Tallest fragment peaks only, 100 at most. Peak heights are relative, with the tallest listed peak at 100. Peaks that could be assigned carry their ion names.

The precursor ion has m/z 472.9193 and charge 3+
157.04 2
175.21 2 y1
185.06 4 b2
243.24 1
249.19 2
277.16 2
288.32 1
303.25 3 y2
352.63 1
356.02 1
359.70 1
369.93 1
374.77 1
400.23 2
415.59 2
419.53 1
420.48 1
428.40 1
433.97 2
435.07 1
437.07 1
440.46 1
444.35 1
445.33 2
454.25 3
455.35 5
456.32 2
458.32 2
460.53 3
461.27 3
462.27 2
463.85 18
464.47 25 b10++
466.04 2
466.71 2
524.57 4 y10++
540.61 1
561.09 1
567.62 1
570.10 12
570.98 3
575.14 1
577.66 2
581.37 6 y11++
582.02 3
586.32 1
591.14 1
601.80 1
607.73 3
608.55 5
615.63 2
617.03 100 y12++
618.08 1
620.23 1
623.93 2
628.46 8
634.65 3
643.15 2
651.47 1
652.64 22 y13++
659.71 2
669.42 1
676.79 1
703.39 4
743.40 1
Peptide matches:
1) LAANSATIADADKR (99%)
Modifications: none | Molecular formula: C58H101N19O22 | Intensity explained: 55% | Cleavages seen: 7 of 13

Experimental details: The study covers Bathymodiolus thermophilus and Bathymodiolus azoricus. Sample details: material: gill tissue. Enzyme: trypsin. Fragment tolerance: 0.5 m/z.